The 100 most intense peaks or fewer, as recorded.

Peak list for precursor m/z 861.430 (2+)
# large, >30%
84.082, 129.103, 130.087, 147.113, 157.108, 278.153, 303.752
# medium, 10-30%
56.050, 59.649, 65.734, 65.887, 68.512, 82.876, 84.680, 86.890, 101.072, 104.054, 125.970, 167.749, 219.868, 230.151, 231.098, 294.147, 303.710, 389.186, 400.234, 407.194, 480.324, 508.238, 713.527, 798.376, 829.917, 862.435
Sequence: RPIITEASM[Oxidation]AQTEMK - 0.90
Chemical formula: C71H124N20O25S2 | Calculated mass: 1720.8488 Da | Bonds covered: 5 of 14 | From protein: Large ribosomal subunit protein uL23 (rplW, A0A3F3HBM4) | Protein's organism: Fructobacillus tropaeoli | Order not fixed by the main ion series: R1-I4, T5-Q11
Matched peaks: y(1) +K at 147.11; y(2) +M at 278.15; y(3) +E at 407.19; y(4) +T at 508.24; b(4) at 480.32; y(1)-H2O at 129.10; y(1)-NH3 at 130.09; y(3)-H2O at 389.19; imm(K-NH3) at 84.08; imm(Q) at 101.07; imm(M) at 104.05

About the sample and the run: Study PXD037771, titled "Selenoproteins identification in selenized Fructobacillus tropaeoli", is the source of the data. Origin (species): Fructobacillus tropaeoli. The protease here was trypsin. Instrument: Q Exactive HF; fragmentation: HCD.